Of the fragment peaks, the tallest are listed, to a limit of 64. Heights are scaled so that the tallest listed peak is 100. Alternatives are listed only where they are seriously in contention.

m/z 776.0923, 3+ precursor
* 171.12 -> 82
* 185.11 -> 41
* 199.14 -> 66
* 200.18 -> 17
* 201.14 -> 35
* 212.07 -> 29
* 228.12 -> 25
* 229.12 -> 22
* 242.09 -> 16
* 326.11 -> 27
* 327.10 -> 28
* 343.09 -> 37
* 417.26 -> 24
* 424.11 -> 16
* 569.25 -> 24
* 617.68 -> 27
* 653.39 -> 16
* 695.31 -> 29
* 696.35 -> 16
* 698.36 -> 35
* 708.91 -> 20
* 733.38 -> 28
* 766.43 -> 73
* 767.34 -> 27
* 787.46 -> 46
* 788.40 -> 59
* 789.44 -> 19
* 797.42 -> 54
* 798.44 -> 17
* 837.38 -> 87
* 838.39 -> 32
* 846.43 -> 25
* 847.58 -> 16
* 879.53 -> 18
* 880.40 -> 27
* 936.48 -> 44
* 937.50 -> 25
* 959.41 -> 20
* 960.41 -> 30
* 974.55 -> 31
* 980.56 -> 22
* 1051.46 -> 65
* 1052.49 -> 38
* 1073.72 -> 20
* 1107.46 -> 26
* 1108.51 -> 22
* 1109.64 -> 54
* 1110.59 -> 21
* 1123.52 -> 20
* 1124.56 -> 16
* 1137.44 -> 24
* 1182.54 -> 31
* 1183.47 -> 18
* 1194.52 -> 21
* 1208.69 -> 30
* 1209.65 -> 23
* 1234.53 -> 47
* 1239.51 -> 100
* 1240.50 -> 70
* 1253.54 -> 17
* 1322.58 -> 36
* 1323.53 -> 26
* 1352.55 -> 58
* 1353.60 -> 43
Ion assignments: y1+ 185.11, y3+ 327.10, y5+ 569.25, y6+ 698.36, y7+ 797.42, y11+ 1253.54, y12+ 1352.55, b7+ 733.38, b8+ 846.43, b10+ 974.55, b11+ 1073.72, b14++ 708.91, b17++ 879.53, b18++ 936.48, b4-NH3+ 417.26, y7+ 13C 798.44, b8+ 13C 847.58, y12+ 13C 1353.60
Rank 1: R[Label:13C(6)15N(4)]PGLEGLLAGVDNNLVELEAAR[Label:13C(6)15N(4)]
Estimated confidence: firm
Calculated mass: 2325.2555 Da; Intensity explained: 25%; Bonds covered: 11 of 21; Protein: E3 ubiquitin-protein ligase TRIM56 (TRIM56, Q9BRZ2); Measured neutral mass: 2325.255 Da; Order taken from the database: R1-L7, A9-G10, D12-N14

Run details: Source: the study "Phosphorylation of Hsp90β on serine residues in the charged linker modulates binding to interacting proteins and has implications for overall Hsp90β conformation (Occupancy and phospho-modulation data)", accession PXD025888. Source organism: Homo sapiens. The spectra were recorded on Orbitrap Fusion. Fragments were measured at unit resolution, so match them within 0.5 m/z.